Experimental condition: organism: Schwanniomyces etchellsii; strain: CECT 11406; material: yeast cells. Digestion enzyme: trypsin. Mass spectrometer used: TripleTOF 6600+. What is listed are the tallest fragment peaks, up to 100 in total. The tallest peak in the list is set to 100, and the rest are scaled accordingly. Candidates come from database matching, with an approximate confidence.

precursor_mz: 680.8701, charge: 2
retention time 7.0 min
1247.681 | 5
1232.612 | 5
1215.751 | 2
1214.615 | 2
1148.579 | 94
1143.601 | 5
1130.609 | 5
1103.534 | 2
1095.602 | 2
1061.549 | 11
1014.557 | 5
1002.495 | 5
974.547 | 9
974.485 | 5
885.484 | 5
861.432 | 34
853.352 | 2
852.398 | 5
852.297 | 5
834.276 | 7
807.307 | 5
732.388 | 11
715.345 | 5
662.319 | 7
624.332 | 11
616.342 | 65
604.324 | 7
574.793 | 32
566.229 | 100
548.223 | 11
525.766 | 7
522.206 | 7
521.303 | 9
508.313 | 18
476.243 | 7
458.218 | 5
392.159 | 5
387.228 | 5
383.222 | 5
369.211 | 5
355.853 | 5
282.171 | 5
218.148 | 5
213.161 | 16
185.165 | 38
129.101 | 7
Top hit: IVSSIEQKEEAK (confidence 0.99)
Formula: C58H101N15O22 | Calculated mass: 1359.7246 Da | Precursor mass error: +0.8 ppm | Matched intensity: 49% | Bonds covered: 11 of 11
Marked peaks: 1148.579 -> y_10, 185.165 -> a_2, 861.432 -> y_7, 574.793 -> y_10 2+, 213.161 -> b_2, 624.332 -> y_11 2+, 732.388 -> y_6, 1061.549 -> y_9, 476.243 -> y_4, 129.101 -> y_1-H2O, 604.324 -> y_5, 218.148 -> y_2, 369.211 -> b_4-H2O, 387.228 -> b_4, 458.218 -> y_4-H2O, 1014.557 -> b_9, 1143.601 -> b_10, 1214.615 -> b_11